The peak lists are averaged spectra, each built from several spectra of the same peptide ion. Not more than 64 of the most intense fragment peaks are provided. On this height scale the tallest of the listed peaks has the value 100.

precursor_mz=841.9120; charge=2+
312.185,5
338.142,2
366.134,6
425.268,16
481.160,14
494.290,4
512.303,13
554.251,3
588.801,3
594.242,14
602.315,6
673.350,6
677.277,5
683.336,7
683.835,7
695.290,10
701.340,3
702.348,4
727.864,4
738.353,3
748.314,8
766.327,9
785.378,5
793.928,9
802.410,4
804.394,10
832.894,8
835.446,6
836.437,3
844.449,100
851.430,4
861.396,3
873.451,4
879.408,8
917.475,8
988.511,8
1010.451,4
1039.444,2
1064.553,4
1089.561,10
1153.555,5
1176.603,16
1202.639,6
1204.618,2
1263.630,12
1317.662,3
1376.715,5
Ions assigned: 602.315 (y5), 673.350 (y6), 804.394 (y7), 917.475 (y8), 988.511 (y9), 1089.561 (y10), 1202.639 (y11), 1317.662 (y12), 727.864 (y13++), 785.378 (y14++), 366.134 (b3), 481.160 (b4), 594.242 (b5), 695.290 (b6), 766.327 (b7), 879.408 (b8), 1010.451 (b9), 677.277 (b6-H2O), 748.314 (b7-H2O), 861.396 (b8-H2O), 338.142 (a3), 832.894 (precursor-H2O++)
Best hit: (ac)-ADHDLTALMAAQLDR
Estimated confidence: very high
Also possible: none
PTMs: acetylation on the N-terminus | Chemical formula: C70H115N21O25S

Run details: The specimen is from Zea mays. The method of fragmentation was CID.